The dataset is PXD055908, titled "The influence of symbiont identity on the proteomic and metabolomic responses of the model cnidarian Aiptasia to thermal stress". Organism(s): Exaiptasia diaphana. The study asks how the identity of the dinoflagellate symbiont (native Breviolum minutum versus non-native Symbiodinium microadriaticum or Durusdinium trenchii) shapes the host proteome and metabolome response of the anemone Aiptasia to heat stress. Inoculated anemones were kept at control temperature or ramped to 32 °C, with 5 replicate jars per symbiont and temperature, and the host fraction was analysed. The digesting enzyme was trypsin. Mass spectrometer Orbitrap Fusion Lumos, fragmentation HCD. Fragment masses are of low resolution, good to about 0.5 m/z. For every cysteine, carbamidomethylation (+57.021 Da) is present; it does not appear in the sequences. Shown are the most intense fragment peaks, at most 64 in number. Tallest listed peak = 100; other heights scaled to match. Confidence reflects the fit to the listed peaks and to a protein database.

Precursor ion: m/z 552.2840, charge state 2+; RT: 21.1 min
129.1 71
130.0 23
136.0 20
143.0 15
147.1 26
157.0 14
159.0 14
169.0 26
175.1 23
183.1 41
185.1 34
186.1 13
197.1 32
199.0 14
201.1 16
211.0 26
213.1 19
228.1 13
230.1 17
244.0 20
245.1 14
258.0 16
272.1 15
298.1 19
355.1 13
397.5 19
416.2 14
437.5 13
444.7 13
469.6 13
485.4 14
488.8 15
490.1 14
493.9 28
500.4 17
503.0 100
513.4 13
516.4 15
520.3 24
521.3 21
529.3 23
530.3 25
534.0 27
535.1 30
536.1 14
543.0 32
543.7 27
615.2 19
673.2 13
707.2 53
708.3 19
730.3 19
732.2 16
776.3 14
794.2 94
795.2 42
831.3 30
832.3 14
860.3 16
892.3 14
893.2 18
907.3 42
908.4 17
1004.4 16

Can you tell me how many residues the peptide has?
Residue count: 11.

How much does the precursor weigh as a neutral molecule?
By the relation M = (m/z − 1.00728) × 2, M is 1102.553 Da.

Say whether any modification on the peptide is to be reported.
No, none to report.

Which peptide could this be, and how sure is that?
1. VPISPSSDSSK - very high

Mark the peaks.
  129.1 y1-H2O
  147.1 y1
  169.0 a2
  197.1 b2
  503.0 y10++
  543.0 prec-H2O++
  707.2 y7
  708.3 y7 isotope
  776.3 y8-H2O
  794.2 y8
  795.2 y8 isotope
  907.3 y9
  908.4 y9 isotope
  1004.4 y10